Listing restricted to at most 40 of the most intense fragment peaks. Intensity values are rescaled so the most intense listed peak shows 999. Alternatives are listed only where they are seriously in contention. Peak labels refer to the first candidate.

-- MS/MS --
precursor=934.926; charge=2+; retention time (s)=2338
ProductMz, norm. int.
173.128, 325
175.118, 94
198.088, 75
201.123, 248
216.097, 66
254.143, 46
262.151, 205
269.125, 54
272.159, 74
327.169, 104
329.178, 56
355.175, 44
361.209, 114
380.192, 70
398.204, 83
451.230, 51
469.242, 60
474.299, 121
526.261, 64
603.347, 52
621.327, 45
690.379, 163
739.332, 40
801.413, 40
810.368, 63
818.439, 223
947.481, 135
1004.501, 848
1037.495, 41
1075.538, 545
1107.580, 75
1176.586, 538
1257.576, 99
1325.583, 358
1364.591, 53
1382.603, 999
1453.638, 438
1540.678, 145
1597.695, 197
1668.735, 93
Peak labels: 175.118 is y1, 262.151 is y2, 474.299 is y4, 603.347 is y5, 690.379 is y6, 818.439 is y7, 947.481 is y8, 1004.501 is y9, 1075.538 is y10, 1176.586 is y11, 1325.583 is y12, 1382.603 is y13, 1453.638 is y14, 1540.678 is y15, 1597.695 is y16, 1668.735 is y17, 201.123 is b2, 272.159 is b3, 329.178 is b4, 801.413 is y7-NH3, 1364.591 is y13-H2O, 398.204 is b5-H2O, 469.242 is b6-H2O, 526.261 is b7-H2O, 173.128 is a2, 198.088 is internal QS-H2O, 216.097 is internal QS
Peptide matches:
1) SLAGSAGC(mmts)TAGEQSELVSR (very strong)
PTMs: methylthio (MMTS) blocking on C8 | Elemental formula: C73H125N23O30S2 | Order not fixed by the main ion series: S1-L2, L16-V17

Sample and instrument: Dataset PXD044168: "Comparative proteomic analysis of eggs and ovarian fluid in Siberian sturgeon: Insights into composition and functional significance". Sampled organism(s): Acipenser baerii. Comparative proteomic study of eggs and ovarian fluid collected from the same five hormonally stimulated Siberian sturgeon females in the spawning season. The aim was to characterise the protein composition of both materials and identify differentially abundant proteins and their functions. Digestion of the proteins employed trypsin. Spectrometer: Orbitrap Exploris 480.